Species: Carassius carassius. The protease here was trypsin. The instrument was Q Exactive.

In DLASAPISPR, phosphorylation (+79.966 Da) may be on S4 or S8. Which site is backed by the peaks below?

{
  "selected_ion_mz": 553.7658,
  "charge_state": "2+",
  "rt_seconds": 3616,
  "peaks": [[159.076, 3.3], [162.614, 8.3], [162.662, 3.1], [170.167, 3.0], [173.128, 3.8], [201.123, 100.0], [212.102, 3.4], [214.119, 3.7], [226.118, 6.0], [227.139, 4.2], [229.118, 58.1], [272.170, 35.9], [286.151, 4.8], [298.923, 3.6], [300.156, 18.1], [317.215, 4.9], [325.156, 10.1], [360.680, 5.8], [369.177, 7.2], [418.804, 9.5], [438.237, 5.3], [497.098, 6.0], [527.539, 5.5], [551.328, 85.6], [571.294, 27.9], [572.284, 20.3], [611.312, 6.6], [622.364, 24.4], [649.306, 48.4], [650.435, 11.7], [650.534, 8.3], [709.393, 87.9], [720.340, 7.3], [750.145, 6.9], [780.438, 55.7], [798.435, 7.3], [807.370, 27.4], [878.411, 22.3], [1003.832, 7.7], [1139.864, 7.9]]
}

Localization to S8 is in line with y5++ at 325.156, y5 at 649.306 and y6 at 720.340; localization to S4 is not. The modification is assigned to S8: DLASAPIS(+79.97)PR.

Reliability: 99%
Assigned peaks: int. AS = 159.076; a2 = 201.123; b2 = 229.118; y2 = 272.170; b3 = 300.156; y5++ = 325.156; y6++ = 360.680; b4-H2O = 369.177; y5-H3PO4 = 551.328; y6-H3PO4 = 622.364; y5 = 649.306; y7-H3PO4 = 709.393; y6 = 720.340; y8-H3PO4 = 780.438; y7 = 807.370; y8 = 878.411